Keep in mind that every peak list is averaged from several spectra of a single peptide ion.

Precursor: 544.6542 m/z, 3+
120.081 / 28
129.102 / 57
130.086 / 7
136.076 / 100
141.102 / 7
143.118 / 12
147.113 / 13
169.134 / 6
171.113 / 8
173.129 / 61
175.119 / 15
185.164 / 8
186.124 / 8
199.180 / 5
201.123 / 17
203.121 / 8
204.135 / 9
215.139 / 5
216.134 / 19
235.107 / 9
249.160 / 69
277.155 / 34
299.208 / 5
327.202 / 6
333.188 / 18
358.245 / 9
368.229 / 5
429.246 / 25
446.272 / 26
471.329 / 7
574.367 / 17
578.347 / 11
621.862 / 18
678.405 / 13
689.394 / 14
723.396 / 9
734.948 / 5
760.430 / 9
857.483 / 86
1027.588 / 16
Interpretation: YLISKGIPADKISAR, probability 99%
PTMs: none
Theoretical neutral mass: 1630.9406 Da
Protein match: Outer membrane protein A (ompA, P0A910)
Species: Escherichia coli
Stretches of unproven order: G6-I7, S13-A14
Annotated peaks: y1 at 175.119, y3 at 333.188, y4 at 446.272, y5 at 574.367, y6 at 689.394, y7 at 760.430, y8 at 857.483, y8²⁺ at 429.246, y10 at 1027.588, y11²⁺ at 578.347, y12²⁺ at 621.862, y13²⁺ at 678.405, y14²⁺ at 734.948, b2 at 277.155, a2 at 249.160, internal GI-CO at 143.118, internal GI at 171.113, internal IS-CO at 173.129, internal KG at 186.124, internal IS at 201.123, internal SK at 216.134, internal KGI at 299.208, immonium Y at 136.076

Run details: Species sampled: Escherichia coli. Fragmentation mode: HCD.